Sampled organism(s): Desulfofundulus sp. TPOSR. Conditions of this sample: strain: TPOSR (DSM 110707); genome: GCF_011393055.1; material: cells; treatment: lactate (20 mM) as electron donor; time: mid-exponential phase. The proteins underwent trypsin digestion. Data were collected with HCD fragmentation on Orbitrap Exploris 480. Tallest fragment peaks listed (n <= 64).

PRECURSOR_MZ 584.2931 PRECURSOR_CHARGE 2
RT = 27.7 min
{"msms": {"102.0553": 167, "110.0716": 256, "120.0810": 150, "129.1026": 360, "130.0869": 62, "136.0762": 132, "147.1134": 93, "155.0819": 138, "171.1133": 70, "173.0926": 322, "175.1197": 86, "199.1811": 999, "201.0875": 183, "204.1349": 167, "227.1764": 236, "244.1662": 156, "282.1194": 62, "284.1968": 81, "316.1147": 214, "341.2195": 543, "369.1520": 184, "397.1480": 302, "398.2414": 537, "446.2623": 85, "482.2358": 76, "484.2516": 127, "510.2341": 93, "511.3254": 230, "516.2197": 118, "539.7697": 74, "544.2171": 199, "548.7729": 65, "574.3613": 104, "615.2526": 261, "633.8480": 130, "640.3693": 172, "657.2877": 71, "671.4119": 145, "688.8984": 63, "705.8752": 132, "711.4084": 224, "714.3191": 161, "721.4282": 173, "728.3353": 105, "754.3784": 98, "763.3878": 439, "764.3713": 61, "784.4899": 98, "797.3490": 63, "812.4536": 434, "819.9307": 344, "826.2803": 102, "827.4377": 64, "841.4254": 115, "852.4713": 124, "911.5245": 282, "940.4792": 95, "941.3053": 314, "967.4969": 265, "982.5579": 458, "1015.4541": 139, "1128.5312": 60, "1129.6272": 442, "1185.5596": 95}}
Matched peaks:
- 147.1134: y_1
- 204.1349: y_2
- 446.2623: y_4
- 574.3613: y_5
- 721.4282: y_6
- 852.4713: y_7
- 967.4969: y_8
- 484.2516: y_8++
- 548.7729: y_9++
- 201.0875: b_2
- 316.1147: b_3
- 129.1026: y_1-H2O
- 130.0869: y_1-NH3
- 539.7697: y_9-H2O++
- 173.0926: a_2
- 102.0553: immonium E
- 120.0810: immonium F
Candidate: AEDMFKLEGK
Conf.: 0.99
Mods: none
Chemical formula: C51H82N12O17S
Theoretical neutral mass: 1166.5642 Da
Bond coverage: 8 of 9
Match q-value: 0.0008
Protein: Serine--tRNA ligase (serS, A0A1M6LFE2)
Order taken from the database: L7-E8